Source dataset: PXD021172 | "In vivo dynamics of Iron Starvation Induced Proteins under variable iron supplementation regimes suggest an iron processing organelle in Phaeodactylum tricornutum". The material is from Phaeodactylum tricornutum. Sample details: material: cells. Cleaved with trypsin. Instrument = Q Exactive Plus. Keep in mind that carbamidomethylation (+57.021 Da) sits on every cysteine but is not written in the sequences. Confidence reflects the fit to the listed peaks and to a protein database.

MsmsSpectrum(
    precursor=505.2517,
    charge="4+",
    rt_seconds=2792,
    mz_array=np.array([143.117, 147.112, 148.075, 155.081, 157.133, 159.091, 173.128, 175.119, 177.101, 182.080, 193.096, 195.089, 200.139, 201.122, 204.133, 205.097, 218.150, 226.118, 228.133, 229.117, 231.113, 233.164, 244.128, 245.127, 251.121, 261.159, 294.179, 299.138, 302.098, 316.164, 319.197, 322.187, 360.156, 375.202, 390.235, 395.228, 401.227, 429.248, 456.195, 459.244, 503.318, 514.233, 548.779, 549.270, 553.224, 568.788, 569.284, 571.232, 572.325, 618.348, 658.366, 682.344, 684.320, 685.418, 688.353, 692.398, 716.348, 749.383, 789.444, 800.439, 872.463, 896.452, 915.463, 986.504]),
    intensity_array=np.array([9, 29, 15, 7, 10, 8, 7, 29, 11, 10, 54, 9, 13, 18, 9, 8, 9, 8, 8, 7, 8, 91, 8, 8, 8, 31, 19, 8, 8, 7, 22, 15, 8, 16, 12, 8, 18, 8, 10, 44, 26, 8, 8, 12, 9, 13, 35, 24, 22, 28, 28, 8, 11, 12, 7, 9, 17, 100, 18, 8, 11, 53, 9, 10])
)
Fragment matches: 175.12 y1 +R, 322.19 y2 +F, 459.24 y3 +H, 572.33 y4 +I, 685.42 y5 +L, 800.44 y6 +D, 915.46 y7 +D, 986.50 y8 +A, 548.78 y9-H2O^2, 549.27 y9-NH3^2, 571.23 b5-H2O, 684.32 b6-H2O
Top hit: ESDKEITTQADDLIHFR
Estimated confidence: high
Calculated mass: 2016.9752 Da
Error: +1.2 ppm
Cleavages seen: 8 of 16
Order taken from the database: E1-Q9